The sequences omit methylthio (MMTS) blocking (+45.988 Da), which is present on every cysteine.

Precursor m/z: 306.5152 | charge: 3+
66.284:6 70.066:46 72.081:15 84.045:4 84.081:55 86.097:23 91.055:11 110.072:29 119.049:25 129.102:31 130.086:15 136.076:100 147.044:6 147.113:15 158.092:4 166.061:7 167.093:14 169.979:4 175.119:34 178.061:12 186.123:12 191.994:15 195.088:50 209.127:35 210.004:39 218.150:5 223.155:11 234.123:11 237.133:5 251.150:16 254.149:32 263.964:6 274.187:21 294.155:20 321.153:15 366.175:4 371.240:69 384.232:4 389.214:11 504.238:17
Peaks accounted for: 84.05 [imm E-H2O]; 86.10 [imm L/I]; 110.07 [imm H]; 158.09 [y1-NH3]; 175.12 [y1]; 209.13 [y3++]; 223.16 [a2]; 251.15 [b2]
Peptide: HLLHLER - likely
Observed mass: 916.524 Da

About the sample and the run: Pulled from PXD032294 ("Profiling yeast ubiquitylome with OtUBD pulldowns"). Organism(s): Saccharomyces cerevisiae. Recorded for this sample: material: whole cell lysate, affinity pulldown eluate; medium: YPD; time: mid-exponential phase. Digested with trypsin. Data were collected on Q Exactive.